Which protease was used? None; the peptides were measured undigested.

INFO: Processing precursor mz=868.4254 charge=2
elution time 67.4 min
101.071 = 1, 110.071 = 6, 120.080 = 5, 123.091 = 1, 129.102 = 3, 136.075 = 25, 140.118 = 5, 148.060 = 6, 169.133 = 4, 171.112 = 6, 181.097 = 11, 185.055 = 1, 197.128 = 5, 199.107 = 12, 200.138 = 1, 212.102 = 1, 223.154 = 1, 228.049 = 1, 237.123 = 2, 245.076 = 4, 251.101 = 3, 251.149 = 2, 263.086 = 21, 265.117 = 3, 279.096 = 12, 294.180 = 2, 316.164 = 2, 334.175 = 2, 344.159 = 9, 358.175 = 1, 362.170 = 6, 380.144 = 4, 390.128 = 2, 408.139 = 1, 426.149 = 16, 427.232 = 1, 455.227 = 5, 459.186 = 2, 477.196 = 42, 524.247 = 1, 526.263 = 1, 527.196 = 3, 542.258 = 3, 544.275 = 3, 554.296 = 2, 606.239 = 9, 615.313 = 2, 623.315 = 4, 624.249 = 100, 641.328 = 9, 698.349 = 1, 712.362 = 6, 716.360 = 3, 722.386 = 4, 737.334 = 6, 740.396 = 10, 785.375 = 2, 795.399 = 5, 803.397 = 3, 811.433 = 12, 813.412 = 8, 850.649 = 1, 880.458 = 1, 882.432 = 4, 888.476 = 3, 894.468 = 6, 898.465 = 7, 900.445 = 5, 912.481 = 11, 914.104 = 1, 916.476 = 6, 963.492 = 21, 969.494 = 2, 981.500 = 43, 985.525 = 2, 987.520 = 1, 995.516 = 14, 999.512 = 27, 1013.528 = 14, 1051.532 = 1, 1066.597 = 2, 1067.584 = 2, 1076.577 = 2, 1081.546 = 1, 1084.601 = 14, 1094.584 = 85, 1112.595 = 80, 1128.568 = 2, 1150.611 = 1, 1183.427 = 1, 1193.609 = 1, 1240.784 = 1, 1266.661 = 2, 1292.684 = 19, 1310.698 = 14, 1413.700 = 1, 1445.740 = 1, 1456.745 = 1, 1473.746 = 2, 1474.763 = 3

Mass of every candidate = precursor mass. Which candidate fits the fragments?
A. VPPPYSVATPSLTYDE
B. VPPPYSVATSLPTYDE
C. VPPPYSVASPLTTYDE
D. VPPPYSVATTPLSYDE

VPPPYSVATSLPTYDE, labeled B.

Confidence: almost certain, 99%
Ions assigned: y5 at 624.249, b11-H2O at 1094.584, b11 at 1112.595, b10-H2O at 981.500, int PTYD at 477.196, b10 at 999.512, Y immonium at 136.075, y2 at 263.086, b13-H2O at 1292.684, y3 at 426.149, b13 at 1310.698, a11 at 1084.601, b8 at 811.433, int PT at 199.107, int YD at 279.096, int PT-H2O at 181.097, b9 at 912.481, b7 at 740.396, int PTY-H2O at 344.159, y5-H2O at 606.239, b6 at 641.328, b9-H2O at 894.468, y6 at 737.334, int PTY at 362.170, int VA at 171.112, y1 at 148.060, int PPPY at 455.227, b2 at 197.128, b7-H2O at 722.386, b6-H2O at 623.315, int TYD at 380.144, y2-H2O at 245.076, a2 at 169.133, int YS at 251.101, int PPPYS at 542.258, int TY at 265.117, y4 at 527.196, int PPYSV at 544.275, int TY-CO at 237.123, b3 at 294.180, int PPYSVA at 615.313, b14 at 1473.746, b5 at 554.296, y3-H2O at 408.139, int PPY at 358.175